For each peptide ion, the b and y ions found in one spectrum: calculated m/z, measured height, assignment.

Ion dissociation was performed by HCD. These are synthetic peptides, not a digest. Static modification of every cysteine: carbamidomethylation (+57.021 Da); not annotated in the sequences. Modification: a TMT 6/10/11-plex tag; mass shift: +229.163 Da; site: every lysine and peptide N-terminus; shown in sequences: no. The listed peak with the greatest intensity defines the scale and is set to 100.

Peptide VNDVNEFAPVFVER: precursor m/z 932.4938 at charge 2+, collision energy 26
{175.12, 39} "y1"
{304.16, 5} "y2"
{329.24, 40} "b1"
{403.23, 5} "y3"
{443.28, 14} "b2"
{550.30, 8} "y4"
{558.31, 100} "b3"
{657.38, 23} "b4"
{746.42, 26} "y6"
{771.42, 11} "b5"
{817.46, 17} "y7"
{900.46, 42} "b6"
{964.53, 26} "y8"
{1047.53, 21} "b7"
{1093.57, 10} "y9"
{1118.57, 48} "b8"
{1207.61, 26} "y10"
{1306.68, 64} "y11"
{1314.69, 10} "b10"
{1421.71, 10} "y12"
{1461.76, 5} "b11"
{1535.75, 32} "y13"
{1560.83, 4} "b12"
{1689.87, 13} "b13"

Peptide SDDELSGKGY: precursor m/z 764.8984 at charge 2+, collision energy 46
{182.08, 4} "y1"
{317.20, 12} "b1"
{432.23, 35} "b2"
{547.26, 100} "b3"
{596.36, 6} "y3"
{653.38, 12} "y4"
{676.30, 51} "b4"
{740.41, 13} "y5"
{789.38, 12} "b5"
{853.50, 4} "y6"
{876.41, 7} "b6"
{933.44, 4} "b7"
{982.54, 3} "y7"
{1097.57, 2} "y8"

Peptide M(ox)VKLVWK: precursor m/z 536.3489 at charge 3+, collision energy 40
{376.28, 60} "y1"
{377.21, 9} "b1"
{417.27, 6} "b3^2+"
{473.81, 7} "b4^2+"
{476.27, 2} "b2"
{523.35, 7} "b5^2+"
{562.36, 100} "y2"
{566.39, 26} "y5^2+"
{615.92, 42} "y6^2+"
{661.42, 44} "y3"
{774.51, 32} "y4"
{946.62, 1} "b4"